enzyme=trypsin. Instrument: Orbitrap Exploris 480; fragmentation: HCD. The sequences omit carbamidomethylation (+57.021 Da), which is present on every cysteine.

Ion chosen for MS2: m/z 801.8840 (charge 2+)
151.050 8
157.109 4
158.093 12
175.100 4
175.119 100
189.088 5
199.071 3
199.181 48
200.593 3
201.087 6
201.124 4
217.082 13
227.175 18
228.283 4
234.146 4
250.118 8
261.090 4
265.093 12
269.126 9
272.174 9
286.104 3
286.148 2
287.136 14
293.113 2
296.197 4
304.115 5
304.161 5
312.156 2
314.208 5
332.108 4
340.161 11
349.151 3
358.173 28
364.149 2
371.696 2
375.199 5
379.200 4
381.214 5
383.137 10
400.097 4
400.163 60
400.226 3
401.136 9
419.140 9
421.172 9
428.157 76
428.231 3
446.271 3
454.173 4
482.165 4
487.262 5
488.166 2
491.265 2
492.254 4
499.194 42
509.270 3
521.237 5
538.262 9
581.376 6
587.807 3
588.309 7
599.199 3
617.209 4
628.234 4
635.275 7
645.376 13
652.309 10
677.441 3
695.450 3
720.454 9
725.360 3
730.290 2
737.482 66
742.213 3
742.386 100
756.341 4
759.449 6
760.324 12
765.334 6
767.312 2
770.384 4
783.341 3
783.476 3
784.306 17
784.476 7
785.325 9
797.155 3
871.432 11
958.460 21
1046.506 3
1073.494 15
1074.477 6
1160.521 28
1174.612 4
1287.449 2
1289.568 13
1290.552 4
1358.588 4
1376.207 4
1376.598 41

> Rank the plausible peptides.
#1 LISESDSEPGTSQPR (secure, 99%)

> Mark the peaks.
157.109 is y1-H2O, 158.093 is y1-NH3, 175.119 is y1, 199.181 is a2, 227.175 is b2, 272.174 is y2, 286.104 is internal SES-H2O, 296.197 is b3-H2O, 304.115 is internal SES, 314.208 is b3, 332.108 is internal ESD, 371.696 is y7++, 400.226 is y3, 419.140 is internal SESD, 487.262 is y4, 588.309 is y5, 725.360 is y7-NH3, 742.386 is y7, 871.432 is y8, 958.460 is y9, 1073.494 is y10, 1160.521 is y11, 1289.568 is y12, 1358.588 is y13-H2O, 1376.598 is y13

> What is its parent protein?
Ubiquitin fusion degradation protein 1 homolog (A0A8R2AJ23), residues 241 to 255.

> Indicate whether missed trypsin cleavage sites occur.
None were missed.

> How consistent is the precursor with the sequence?
m/z calculated: 801.8839. Resulting error: +0.1 ppm.